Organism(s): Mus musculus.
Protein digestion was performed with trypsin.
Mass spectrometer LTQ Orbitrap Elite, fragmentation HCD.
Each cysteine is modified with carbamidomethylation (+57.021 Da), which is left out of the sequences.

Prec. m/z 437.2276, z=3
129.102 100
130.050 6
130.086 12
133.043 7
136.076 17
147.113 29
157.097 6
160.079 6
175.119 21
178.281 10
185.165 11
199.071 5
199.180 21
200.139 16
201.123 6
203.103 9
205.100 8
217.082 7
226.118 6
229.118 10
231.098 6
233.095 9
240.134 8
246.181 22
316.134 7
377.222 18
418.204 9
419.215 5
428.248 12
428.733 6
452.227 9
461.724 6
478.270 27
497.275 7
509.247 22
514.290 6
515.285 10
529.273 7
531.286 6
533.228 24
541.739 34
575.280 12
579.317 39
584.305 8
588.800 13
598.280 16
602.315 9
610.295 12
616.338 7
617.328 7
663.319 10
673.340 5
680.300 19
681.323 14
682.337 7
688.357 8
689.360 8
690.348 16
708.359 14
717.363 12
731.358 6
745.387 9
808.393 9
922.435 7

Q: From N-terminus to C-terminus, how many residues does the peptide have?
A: Number of residues: 12.

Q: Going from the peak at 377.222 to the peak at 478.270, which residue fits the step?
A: Difference 101.048, in line with threonine (T) (residue mass 101.048).

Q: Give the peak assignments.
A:
mz,ion
129.102,y1-H2O
130.086,y1-NH3
147.113,y1
200.139,b2
246.181,y2
377.222,y3
428.248,b4
478.270,y4
497.275,b5-H2O
515.285,b5
579.317,y5
584.305,b6-H2O
602.315,b6
690.348,y6-H2O
708.359,y6
731.358,b7

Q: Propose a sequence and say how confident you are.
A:
1) AKLDSSETTMVK, 99%
Probably mixed in: IICNKFDNER/3 at m/z 436.88, with y1 175.119, y3 418.204, y4 533.228, y5 680.300, y6 808.393, y7 922.435